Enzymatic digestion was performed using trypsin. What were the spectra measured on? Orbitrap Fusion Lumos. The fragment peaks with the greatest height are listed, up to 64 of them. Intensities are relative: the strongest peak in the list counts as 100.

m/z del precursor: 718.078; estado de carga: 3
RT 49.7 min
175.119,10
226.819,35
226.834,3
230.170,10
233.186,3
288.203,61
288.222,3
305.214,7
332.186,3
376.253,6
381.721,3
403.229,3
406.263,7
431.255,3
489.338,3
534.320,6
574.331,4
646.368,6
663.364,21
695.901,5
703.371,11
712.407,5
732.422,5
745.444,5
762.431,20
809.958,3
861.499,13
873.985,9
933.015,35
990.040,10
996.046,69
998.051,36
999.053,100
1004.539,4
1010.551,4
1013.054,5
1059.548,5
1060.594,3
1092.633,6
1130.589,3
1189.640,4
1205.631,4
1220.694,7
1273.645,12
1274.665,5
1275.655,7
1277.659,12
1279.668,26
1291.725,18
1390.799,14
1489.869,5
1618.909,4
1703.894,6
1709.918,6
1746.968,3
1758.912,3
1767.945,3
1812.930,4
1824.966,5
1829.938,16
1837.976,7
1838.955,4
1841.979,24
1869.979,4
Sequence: (+304.21)-TQEVVAQEQK(+304.21)DLR
Certainty: 0.99
Other possibilities: -
Calculated mass: 2151.2145 Da
Observed mass: 2151.212 Da
Identified fragments:
* 288.203 = y2
* 933.015 = b11++
* 663.364 = b3
* 762.431 = b4
* 1291.725 = y8
* 1390.799 = y9
* 861.499 = b5
* 175.119 = y1
* 873.985 = y12++
* 305.214 = tag ion
* 1220.694 = y7
* 406.263 = b1
* 534.320 = b2
* 1092.633 = y6
* 646.368 = y8++
* 695.901 = y9++
* 1489.869 = y10
* 712.407 = precursor-NH3+++
* 1189.640 = b8
* 1618.909 = y11
* 809.958 = y11++
* 1746.968 = y12
* 1060.594 = b7
* 403.229 = y3
Likely also present: (+304.21)-ALGADEVVNSR, 2+, precursor 717.90. Ions: b2 489.338, y5 574.331, y6 703.371, b5 732.422, y10 1059.548